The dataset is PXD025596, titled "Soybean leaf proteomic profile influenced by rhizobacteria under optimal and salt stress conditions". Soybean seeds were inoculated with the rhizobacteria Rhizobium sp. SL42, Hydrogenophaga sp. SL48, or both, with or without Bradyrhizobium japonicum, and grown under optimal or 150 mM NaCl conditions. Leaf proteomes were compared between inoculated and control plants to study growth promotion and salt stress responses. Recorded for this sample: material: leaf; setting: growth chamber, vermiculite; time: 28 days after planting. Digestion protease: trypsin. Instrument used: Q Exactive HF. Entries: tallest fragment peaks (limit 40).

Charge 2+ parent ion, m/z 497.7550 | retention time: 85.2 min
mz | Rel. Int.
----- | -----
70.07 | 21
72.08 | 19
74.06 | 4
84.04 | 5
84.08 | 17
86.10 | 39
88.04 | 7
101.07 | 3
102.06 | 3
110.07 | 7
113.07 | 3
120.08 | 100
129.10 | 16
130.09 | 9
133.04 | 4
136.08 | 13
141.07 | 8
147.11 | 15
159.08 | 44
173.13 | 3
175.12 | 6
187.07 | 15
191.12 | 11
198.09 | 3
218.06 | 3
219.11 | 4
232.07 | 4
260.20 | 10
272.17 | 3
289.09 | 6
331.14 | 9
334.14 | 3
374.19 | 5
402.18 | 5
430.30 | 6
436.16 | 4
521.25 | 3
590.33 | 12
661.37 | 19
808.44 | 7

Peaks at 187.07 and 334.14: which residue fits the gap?
Between the peaks lies a gap of 147.07, matching phenylalanine (F), for which the residue mass is 147.07.

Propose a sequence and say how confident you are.
* DAFAC[Carbamidomethyl]GILK - 0.99

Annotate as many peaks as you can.
120.08 [Imm-F], 159.08 [a2], 86.10 [Imm-L/I], 661.37 [y6], 84.08 [Imm-K-NH3], 129.10 [y1-H2O], 147.11 [y1], 187.07 [b2], 590.33 [y5], 191.12 [internal AF-CO], 260.20 [y2], 331.14 [internal C[Carbamidomethyl]GI], 130.09 [y1-NH3], 88.04 [a1], 808.44 [y7], 289.09 [internal AC[Carbamidomethyl]G], 430.30 [y4], 402.18 [internal AC[Carbamidomethyl]GI], 232.07 [internal AC[Carbamidomethyl]], 133.04 [Imm-C(cam)], 436.16 [internal FAC[Carbamidomethyl]G], 219.11 [internal AF], 218.06 [internal C[Carbamidomethyl]G], 334.14 [b3]

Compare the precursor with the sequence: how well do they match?
Since the calculated m/z is 497.7550, the error works out to +0.1 ppm.